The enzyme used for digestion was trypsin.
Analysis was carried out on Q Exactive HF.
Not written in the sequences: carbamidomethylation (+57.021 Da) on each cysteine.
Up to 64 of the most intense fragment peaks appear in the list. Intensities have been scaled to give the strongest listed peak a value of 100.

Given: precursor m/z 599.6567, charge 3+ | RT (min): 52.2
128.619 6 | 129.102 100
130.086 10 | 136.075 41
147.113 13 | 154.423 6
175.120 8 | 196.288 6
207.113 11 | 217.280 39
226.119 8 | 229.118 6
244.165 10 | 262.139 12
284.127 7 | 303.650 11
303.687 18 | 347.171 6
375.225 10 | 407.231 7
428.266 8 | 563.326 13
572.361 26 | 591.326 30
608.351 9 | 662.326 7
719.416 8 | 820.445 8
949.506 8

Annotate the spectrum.
147.11 (y1), 262.14 (y2), 375.23 (y3), 820.45 (y7), 949.51 (y8), 428.27 (b4), 591.33 (b5), 719.42 (b6), 662.33 (b11^2+), 129.10 (y1-H2O), 130.09 (y1-NH3), 563.33 (a5), 347.17 (int FQA), 136.08 (imm Y)

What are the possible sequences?
RISAYKEEFQAVIDK (prob. 99%)

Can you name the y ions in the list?
y1, y2, y3, y7 and y8.

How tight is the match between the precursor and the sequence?
Against the calculated m/z of 599.6562, the error is +0.8 ppm.